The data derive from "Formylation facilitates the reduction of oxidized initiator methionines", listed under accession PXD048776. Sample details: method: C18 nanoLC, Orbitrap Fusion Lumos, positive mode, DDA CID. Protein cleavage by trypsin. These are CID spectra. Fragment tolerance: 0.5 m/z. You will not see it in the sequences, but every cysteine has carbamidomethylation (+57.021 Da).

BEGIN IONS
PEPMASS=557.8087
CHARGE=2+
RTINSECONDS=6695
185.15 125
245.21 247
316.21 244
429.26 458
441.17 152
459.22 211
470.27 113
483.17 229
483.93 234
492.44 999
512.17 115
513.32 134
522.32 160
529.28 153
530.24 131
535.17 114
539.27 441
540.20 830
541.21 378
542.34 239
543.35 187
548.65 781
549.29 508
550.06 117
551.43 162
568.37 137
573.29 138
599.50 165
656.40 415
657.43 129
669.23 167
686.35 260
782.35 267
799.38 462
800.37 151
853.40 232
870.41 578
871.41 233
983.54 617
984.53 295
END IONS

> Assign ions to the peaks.
245.21 is y2 | 316.21 is y3 | 429.26 is y4 | 441.17 is b5-18 | 459.22 is b5 | 542.34 is y5 | 548.65 is parent-18(2+) | 573.29 is b6 | 656.40 is y6 | 657.43 is y6 M+1 | 669.23 is b7-17 | 686.35 is b7 | 782.35 is b8-17 | 799.38 is b8 | 800.37 is b8 M+1 | 853.40 is b9-17 | 870.41 is b9 | 871.41 is b9 M+1 | 983.54 is b10 | 984.53 is b10 M+1

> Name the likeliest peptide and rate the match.
1) GNTGENLLALL [99%]

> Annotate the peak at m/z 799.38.
m/z 799.38 represents b8, namely the first 8 residues (GNTGENLL), charge 1+.

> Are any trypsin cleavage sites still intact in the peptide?
No missed cleavages.

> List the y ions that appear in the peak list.
y2, y3, y4, y5 and y6.

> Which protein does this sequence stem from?
Small ribosomal subunit protein uS4 (rpsD, P0A7W0), residues 84 to 94.